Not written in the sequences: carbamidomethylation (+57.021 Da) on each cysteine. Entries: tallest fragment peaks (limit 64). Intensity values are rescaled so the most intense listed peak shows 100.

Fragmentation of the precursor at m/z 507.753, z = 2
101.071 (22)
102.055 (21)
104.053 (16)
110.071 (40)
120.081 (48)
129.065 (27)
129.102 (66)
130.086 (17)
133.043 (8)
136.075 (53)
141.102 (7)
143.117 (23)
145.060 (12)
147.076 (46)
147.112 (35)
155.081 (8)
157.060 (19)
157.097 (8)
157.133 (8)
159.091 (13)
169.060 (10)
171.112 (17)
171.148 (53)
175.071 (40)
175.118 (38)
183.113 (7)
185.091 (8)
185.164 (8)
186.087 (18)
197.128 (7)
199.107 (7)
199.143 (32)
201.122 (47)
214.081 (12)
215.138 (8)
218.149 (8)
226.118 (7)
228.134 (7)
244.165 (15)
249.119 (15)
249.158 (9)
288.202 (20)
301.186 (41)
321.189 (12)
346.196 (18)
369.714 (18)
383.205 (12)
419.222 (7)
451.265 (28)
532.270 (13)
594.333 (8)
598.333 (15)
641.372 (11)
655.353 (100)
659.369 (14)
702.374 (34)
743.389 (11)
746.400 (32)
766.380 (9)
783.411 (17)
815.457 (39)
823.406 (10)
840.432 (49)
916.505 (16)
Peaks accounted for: 175.118 is y1, 288.202 is y2, 451.265 is y3, 598.333 is y4, 655.353 is y5, 783.411 is y6, 840.432 is y7, 175.071 is b2, 766.380 is y6-NH3, 823.406 is y7-NH3, 157.060 is b2-H2O, 214.081 is b3-H2O, 147.076 is a2, 101.071 is Imm-Q, 120.081 is Imm-F, 136.075 is Imm-Y
Candidate peptides: {"SSGQGFYLR": "firm"}
Modifications: none
Molecular formula: C45H67N13O14
Monoisotopic mass: 1013.4930 Da
Cleavages seen: 7 of 8
Peptide ends: one end was not made by the enzyme
Order not shown by the fragments: none

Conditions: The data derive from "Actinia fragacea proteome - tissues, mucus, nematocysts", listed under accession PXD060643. Sample origin: Actinia fragacea. Experimental condition: extract: SDT buffer protein extract, trypsin digest. Enzymatic digestion was performed using trypsin. The measurements used Q Exactive HF as the mass spectrometer and HCD for fragmentation.